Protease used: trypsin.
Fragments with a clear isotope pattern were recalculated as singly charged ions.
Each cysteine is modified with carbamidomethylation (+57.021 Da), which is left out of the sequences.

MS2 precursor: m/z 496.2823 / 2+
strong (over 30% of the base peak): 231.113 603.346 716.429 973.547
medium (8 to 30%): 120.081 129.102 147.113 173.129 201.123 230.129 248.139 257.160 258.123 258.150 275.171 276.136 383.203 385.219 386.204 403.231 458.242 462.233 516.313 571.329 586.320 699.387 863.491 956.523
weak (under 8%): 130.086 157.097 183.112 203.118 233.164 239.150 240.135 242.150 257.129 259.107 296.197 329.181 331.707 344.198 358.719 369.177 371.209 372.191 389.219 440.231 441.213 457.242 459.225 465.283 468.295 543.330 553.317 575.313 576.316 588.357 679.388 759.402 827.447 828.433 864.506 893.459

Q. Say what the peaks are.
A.
* 120.081 = imm F
* 129.102 = y1-H2O+
* 130.086 = y1-NH3+
* 147.113 = y1+
* 173.129 = LS-CO internal
* 183.112 = LS-H2O internal
* 201.123 = LS internal
* 242.150 = LQ internal
* 248.139 = a2+
* 257.160 = y2-H2O+
* 258.123 = b2-H2O+
* 259.107 = b2-NH3+
* 275.171 = y2+
* 276.136 = b2+
* 329.181 = SLQ internal
* 358.719 = y6++
* 371.209 = b3-H2O+
* 372.191 = b3-NH3+
* 385.219 = y3-H2O+
* 386.204 = y3-NH3+
* 389.219 = b3+
* 403.231 = y3+
* 457.242 = SLQQ internal
* 458.242 = b4-H2O+
* 459.225 = b4-NH3+
* 516.313 = y4+
* 571.329 = b5-H2O+
* 586.320 = y5-NH3+
* 603.346 = y5+
* 699.387 = b6-H2O+
* 716.429 = y6+
* 827.447 = b7-H2O+
* 828.433 = b7-NH3+
* 863.491 = y7+

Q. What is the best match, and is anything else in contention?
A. QFLSLQQK, secure, 99%

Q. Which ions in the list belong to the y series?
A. y1, y2, y3, y4, y5, y6 and y7.

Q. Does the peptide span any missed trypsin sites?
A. Missed sites: 0.

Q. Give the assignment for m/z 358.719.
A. The peak at m/z 358.719 is y6++: the last 6 residues (LSLQQK), charge 2+.

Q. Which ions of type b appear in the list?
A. b2 and b3.